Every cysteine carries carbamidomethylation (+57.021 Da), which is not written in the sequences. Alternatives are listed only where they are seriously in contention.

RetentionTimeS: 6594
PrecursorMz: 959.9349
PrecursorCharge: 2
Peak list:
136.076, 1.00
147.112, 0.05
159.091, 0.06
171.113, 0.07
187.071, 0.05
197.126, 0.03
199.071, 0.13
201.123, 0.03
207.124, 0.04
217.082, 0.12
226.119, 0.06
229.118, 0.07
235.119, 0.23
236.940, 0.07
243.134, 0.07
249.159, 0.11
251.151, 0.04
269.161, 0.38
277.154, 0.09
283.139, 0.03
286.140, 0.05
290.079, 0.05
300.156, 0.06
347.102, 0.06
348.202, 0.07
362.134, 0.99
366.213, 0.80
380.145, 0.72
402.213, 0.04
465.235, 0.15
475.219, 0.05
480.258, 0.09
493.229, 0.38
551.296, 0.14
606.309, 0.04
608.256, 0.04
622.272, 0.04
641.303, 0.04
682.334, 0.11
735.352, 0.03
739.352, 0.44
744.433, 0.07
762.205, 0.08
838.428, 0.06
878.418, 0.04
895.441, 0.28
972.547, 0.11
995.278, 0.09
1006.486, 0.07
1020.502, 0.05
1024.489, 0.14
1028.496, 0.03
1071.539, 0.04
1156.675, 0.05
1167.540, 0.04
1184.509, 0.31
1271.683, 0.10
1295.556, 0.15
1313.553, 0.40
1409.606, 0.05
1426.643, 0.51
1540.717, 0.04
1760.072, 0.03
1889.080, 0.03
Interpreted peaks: imm(Y) 136.08, int EG 187.07, b2-H2O 199.07, int PH-CO 207.12, b2 217.08, int PH 235.12, int IE 243.13, int YI-CO 249.16, y2-H2O 251.15, y2 269.16, int YI 277.15, int ANP 283.14, int EGV 286.14, int EC 290.08, int CEG 347.10, y3-H2O 348.20, b3-H2O 362.13, y3 366.21, b3 380.15, a4 465.24, b4-H2O 475.22, y4 480.26, b4 493.23, y5 551.30, b5 606.31, y6 682.33, b6 735.35, y7 739.35, y8 838.43, y9-NH3 878.42, y9 895.44, y10-H2O 1006.49, y10 1024.49, y11 1184.51, y12-H2O 1295.56, y12 1313.55, y13-NH3 1409.61, y13 1426.64
Matches:
1. DTYIIECEGVGMANPHL (0.99)
Modifications: only the fixed ones
Molecular formula: C82H127N21O28S2
Monoisotopic mass: 1917.8601 Da
Precursor error: -2.5 ppm
Share of listed intensity explained: 86%
Bonds covered: 14 of 16
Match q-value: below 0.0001
Neutral mass: 1917.855 Da

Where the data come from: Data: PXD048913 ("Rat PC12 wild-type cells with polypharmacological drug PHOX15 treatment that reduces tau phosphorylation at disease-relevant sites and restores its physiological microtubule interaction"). The sample analysed here came from Rattus norvegicus. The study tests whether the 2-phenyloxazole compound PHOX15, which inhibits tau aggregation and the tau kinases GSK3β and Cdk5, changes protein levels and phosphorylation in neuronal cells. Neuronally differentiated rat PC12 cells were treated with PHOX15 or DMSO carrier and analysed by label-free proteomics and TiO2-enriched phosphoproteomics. Protein digestion was performed with trypsin. The peptides were measured on Q Exactive.